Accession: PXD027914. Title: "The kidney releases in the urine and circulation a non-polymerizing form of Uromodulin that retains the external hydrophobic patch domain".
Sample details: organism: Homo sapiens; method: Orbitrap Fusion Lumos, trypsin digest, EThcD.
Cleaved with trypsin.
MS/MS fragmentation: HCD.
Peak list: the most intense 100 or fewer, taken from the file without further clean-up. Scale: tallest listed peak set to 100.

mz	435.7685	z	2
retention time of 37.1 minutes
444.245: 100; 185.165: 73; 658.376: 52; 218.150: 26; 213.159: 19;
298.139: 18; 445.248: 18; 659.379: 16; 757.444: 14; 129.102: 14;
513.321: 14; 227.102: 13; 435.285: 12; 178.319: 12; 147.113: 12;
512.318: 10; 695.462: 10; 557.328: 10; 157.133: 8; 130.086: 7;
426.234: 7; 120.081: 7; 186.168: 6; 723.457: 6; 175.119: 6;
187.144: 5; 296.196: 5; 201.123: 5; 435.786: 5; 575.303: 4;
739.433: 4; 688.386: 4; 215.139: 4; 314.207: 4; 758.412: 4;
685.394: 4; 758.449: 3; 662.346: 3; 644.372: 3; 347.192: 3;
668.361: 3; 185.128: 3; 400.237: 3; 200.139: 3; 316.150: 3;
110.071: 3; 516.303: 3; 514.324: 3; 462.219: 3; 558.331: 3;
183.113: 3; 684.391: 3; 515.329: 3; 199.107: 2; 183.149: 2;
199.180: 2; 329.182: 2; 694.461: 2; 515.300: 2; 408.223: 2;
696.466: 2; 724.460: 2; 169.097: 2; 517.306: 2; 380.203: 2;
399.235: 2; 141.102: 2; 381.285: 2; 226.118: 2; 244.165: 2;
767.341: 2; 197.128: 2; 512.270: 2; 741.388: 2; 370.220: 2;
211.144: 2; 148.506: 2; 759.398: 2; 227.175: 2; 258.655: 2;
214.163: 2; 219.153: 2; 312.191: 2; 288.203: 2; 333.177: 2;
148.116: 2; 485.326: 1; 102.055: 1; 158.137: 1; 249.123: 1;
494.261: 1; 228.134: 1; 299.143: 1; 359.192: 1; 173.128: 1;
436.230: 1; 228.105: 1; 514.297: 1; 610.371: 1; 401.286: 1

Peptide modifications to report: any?
No, none to report.

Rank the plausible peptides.
IVTLPEAK (prob. 0.99)

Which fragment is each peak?
444.245: y4, 185.165: a2, 658.376: y6, 218.150: y2, 213.159: b2, 298.139: int. PEA, 445.248: y4 iso1, 659.379: y6 iso1, 757.444: y7, 129.102: y1-H2O, 227.102: int. PE, 147.113: y1, 557.328: y5, 130.086: y1-NH3, 426.234: y4-H2O, 186.168: a2 iso1, 187.144: int. TL-CO, 296.196: b3-H2O, 201.123: y2-NH3, 739.433: y7-H2O, 215.139: int. TL, 314.207: b3, 758.449: y7 iso1, 347.192: y3, 200.139: y2-H2O, 558.331: y5 iso1, 199.107: int. PE-CO, 183.149: int. LP-CO, 329.182: y3-H2O, 197.128: int. TL-H2O, 370.220: y7-H2O^2, 211.144: int. LP, 214.163: b2 iso1, 219.153: y2 iso1, 312.191: int. TLP, 148.116: y1 iso1, 102.055: Imm-E, 299.143: int. PEA iso1, 228.105: int. PE iso1

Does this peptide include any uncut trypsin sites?
It has none.